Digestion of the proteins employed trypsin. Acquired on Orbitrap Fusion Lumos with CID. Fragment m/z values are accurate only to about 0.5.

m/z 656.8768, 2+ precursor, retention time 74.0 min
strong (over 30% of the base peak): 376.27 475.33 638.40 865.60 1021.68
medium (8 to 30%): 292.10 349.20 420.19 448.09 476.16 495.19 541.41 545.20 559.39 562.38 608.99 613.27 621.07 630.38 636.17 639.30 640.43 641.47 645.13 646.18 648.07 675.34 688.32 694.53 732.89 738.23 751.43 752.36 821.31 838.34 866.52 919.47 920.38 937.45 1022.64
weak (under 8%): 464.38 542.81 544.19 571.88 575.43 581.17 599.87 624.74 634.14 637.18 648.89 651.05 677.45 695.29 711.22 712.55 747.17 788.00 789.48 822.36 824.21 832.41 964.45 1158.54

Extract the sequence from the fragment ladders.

The neutral mass of the precursor (m/z 656.8768, 2+) is 1311.739 Da.

For the y series, read from the C-terminus and start from water plus a proton (19.018):
y1 376.27: +357.25 = K(+229.16)
y2 475.33: +99.06 = V
y3 638.40: +163.07 = Y
y4 751.43: +113.03 = L/I
y5 865.60: +114.17 = N
y6 964.45: +98.85 = V
y7 1021.68: +57.23 = G
The gap from the last y ion to the whole peptide (MH+) is 291.07, which corresponds to a gap that fits C(+57.02) + M, or Q + Y (order open)

The b ladder begins at 1.007 (a proton) and is read from the N-terminus:
b2 292.10: +291.09 = a gap that fits C(+57.02) + M, or Q + Y (order open)
b3 349.20: +57.10 = G
b4 448.09: +98.89 = V
b5 562.38: +114.29 = N
b6 675.34: +112.96 = L/I
b7 838.34: +163.00 = Y
b8 937.45: +99.11 = V
From the end of the b ladder to the whole peptide (MH+, less water): 357.29 = K(+229.16)

What the steps support is <291.09>GVNLYVK(+229.16); they leave the rest open. L stands for leucine or isoleucine, which have the same mass.

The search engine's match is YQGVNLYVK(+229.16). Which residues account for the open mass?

291.09 = YQ (calculated 291.122)
Its calculated mass is 1311.739 Da, and the precursor gives 1311.739.

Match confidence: high
Fragment assignments: 638.40 -> y3; 376.27 -> y1; 475.33 -> y2; 865.60 -> y5; 1021.68 -> y7; 639.30 -> y3 iso1; 937.45 -> b8; 675.34 -> b6; 751.43 -> y4; 648.07 -> precursor-18(2+); 838.34 -> b7; 545.20 -> b5-17; 562.38 -> b5; 292.10 -> b2; 420.19 -> a4; 448.09 -> b4; 821.31 -> b7-17; 349.20 -> b3; 920.38 -> b8-17; 1022.64 -> y7 iso1; 476.16 -> y2 iso1; 866.52 -> y5 iso1; 919.47 -> b8-18; 752.36 -> y4 iso1; 822.36 -> b7-17 iso1; 575.43 -> y8(2+); 544.19 -> b5-18; 964.45 -> y6